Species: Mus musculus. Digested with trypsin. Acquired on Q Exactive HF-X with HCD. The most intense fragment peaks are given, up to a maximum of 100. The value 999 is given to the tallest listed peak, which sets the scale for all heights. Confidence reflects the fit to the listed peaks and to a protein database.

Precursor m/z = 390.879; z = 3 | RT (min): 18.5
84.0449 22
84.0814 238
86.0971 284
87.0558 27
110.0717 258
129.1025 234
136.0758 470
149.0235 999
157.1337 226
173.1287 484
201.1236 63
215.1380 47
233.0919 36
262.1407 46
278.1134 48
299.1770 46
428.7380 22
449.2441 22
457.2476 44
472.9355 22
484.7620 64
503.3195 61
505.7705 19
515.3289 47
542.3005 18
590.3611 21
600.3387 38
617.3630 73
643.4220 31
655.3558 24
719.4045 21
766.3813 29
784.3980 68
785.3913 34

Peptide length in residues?
11 residues long.

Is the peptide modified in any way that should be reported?
The answer is no.

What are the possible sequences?
SGIGHESSLKR [confident]

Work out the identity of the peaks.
{"immonium E-H2O": 84.04, "immonium K-NH3": 84.08, "immonium L/I": 86.10, "immonium H": 110.07, "y(7)++": 428.74, "y(8)++": 457.25, "y(10)++": 542.30, "y(5)": 590.36, "y(6)": 719.40}

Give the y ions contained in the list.
y5, y6, y7, y8 and y10.

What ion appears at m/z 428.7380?
The m/z 428.7380 peak is y(7)++, meaning the last 7 residues (HESSLKR), charge 2+.

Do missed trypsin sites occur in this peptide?
1 left uncut: after K10.